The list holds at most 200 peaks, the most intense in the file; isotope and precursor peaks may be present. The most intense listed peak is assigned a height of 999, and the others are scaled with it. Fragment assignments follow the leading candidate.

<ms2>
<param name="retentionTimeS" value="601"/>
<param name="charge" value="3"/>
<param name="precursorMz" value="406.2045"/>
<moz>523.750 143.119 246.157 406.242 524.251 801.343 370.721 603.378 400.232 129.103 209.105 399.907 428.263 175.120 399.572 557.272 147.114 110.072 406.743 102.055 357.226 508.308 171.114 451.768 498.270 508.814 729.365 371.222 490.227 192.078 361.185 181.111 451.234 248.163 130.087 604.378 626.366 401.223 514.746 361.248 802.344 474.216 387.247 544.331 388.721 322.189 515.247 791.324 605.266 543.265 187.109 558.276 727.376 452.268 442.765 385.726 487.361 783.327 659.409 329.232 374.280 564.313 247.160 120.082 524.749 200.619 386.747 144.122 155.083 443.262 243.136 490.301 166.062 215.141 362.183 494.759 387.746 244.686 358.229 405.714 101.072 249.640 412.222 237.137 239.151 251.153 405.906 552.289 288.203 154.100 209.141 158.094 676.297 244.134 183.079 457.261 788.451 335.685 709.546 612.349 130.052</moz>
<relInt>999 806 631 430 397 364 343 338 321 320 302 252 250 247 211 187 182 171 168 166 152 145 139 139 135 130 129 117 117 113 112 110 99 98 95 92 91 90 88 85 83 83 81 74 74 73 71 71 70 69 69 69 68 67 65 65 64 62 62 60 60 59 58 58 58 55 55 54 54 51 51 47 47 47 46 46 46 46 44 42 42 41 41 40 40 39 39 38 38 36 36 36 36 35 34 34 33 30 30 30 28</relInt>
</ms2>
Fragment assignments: y1 +R = 175.120 | y2 +A = 246.157 | y3 +D = 361.185 | y4 +E = 490.227 | y6 +AD = 676.297 | y7 +D = 791.324 | y8++ +R = 474.216 | y9++ +V = 523.750 | b2 +GI = 171.114 | b6 = 612.349 | b7 +D = 727.376 | y1-NH3 = 158.094 | y9-H2O++ = 514.746 | a2 = 143.119 | imm(E) = 102.055 | a2 M+1 = 144.122 | y2 M+1 = 247.160 | y9-H2O++ M+1 = 515.247 | y9++ M+1 = 524.251 | y9++ M+2 = 524.749
Assignment: GIVRDADEDAR, secure, 99%
PTMs: none; Chemical formula: C48H81N17O20; Precursor mass error: +6.0 ppm; Cleavages seen: 9 of 10; Protein: DUF4276 family protein (GFC01_00430, A0A6N7IN56); Observed mass: 1215.592 Da; Peptide ends: one end was not made by the enzyme; Residues whose order the peaks leave open: G1-I2

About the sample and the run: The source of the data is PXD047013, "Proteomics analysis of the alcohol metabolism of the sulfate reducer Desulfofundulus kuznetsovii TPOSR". The sample was prepared from Desulfofundulus sp. TPOSR. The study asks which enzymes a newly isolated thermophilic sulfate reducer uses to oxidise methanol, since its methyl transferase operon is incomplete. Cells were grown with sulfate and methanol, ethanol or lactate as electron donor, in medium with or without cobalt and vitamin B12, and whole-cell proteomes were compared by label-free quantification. Sample conditions: strain: TPOSR (DSM 110707); genome: GCF_011393055.1; material: cells; treatment: methanol (20 mM) as electron donor; time: mid-exponential phase. For digestion, trypsin was used. Spectra were acquired by HCD fragmentation; the instrument was Orbitrap Exploris 480.